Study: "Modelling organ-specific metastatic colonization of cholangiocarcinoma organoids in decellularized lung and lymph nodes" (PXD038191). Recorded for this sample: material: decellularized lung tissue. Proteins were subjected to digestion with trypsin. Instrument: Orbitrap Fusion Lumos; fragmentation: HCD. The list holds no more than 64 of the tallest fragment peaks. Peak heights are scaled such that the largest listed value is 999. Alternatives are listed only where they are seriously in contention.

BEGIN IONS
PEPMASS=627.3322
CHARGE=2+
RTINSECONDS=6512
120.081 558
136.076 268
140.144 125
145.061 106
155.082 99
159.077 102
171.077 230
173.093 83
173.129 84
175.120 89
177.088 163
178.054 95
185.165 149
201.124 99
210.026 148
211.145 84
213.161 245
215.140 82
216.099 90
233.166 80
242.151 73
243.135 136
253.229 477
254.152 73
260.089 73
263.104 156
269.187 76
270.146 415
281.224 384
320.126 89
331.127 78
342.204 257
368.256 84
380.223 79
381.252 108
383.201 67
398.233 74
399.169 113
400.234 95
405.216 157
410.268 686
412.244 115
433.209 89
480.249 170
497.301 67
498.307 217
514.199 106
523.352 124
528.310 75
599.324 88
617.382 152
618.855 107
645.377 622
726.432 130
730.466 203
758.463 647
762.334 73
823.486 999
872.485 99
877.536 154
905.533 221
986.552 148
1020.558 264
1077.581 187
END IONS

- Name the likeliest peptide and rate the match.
  1. RDILFLFDGSA (99%)

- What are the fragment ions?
  177.088 [y2], 498.307 [b4], 645.377 [b5], 758.463 [b6], 905.533 [b7], 1020.558 [b8], 1077.581 [b9], 159.077 [y2-H2O], 216.099 [y3-H2O], 331.127 [y4-H2O], 617.382 [a5], 730.466 [a6], 877.536 [a7], 260.089 [int DGS], 320.126 [int FDG], 342.204 [int DIL], 433.209 [int LFDG], 120.081 [F immonium]

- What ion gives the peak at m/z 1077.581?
  The signal at m/z 1077.581 is annotated b9: the first 9 residues (RDILFLFDG), charge 1+.

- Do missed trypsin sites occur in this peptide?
  1; cleavage was missed after R1.

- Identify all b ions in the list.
  b4, b5, b6, b7, b8 and b9.